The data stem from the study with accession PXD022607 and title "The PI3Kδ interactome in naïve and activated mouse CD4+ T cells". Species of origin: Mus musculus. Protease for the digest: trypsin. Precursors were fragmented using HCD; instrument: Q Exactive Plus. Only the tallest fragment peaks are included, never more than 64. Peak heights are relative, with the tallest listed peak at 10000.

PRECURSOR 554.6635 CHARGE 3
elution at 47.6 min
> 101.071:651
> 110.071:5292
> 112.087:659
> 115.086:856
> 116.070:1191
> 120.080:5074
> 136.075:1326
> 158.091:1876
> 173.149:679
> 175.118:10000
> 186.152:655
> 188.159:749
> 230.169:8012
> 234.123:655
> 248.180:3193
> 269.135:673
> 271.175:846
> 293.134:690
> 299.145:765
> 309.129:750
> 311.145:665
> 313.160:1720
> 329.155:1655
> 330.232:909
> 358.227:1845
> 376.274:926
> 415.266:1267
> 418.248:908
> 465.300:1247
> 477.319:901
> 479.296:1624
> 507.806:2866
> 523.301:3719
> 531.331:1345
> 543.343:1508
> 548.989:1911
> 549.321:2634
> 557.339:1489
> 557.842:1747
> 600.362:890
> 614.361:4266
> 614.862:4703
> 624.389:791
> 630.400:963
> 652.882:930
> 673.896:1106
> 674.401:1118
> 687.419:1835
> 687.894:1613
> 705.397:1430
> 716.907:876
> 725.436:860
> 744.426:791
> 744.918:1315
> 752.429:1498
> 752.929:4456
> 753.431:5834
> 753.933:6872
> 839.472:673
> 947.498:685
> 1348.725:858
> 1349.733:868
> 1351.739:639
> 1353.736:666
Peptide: [TMT6plex]-QK[TMT6plex]NQGVNFLR - almost certain, 99%
Calculated mass: 1660.9779 Da
Precursor mass error: -5.5 ppm
Matched intensity: 47%
Measured neutral mass: 1660.969 Da
Labelled peaks:
mz,ion
101.071,imm. Q
112.087,imm. R-NH3
120.080,imm. F
158.091,y1-NH3
175.118,y1
230.169,whole tag
271.175,y2-NH3
330.232,a1
358.227,b1
415.266,b3^2+
479.296,b4^2+
507.806,b5^2+
548.989,precursor-NH3^3+
549.321,precursor-NH3^3+ iso1
557.339,b6^2+
557.842,b6^2+ iso1
600.362,int. K[TMT6plex]NQ
614.361,b7^2+
614.862,b7^2+ iso1
652.882,y9^2+
687.894,b8^2+
705.397,y6
947.498,y8